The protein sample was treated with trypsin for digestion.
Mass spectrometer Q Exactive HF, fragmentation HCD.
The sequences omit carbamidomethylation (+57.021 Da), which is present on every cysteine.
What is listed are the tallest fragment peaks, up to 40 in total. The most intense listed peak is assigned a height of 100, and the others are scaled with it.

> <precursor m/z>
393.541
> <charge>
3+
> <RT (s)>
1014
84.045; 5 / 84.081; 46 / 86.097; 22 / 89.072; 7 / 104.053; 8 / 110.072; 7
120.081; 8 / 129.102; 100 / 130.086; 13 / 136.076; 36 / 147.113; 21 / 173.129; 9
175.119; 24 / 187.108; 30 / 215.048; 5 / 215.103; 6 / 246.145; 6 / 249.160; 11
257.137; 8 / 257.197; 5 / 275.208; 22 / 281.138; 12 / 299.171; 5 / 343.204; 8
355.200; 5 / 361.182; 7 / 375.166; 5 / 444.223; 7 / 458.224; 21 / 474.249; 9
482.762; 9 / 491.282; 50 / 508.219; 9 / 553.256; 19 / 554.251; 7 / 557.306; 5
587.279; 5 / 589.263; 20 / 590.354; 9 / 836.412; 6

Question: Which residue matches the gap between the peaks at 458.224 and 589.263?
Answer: A difference of 131.039 is observed; it matches methionine (M), residue mass 131.040.

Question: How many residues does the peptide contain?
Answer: 10 residues long.

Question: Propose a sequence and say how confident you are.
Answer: DVKDMVSEKK
Probability: 99%
Close rivals: none close

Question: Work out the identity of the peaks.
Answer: imm E-H2O = 84.045, imm K-NH3 = 84.081, imm M = 104.053, y1-H2O = 129.102, y1-NH3 = 130.086, y1 = 147.113, a2 = 187.108, b2 = 215.103, y4²⁺ = 246.145, y2-H2O = 257.197, y2 = 275.208, y9³⁺ = 355.200, b4 = 458.224, y8²⁺ = 482.762, y4 = 491.282, b5 = 589.263, y5 = 590.354, y7 = 836.412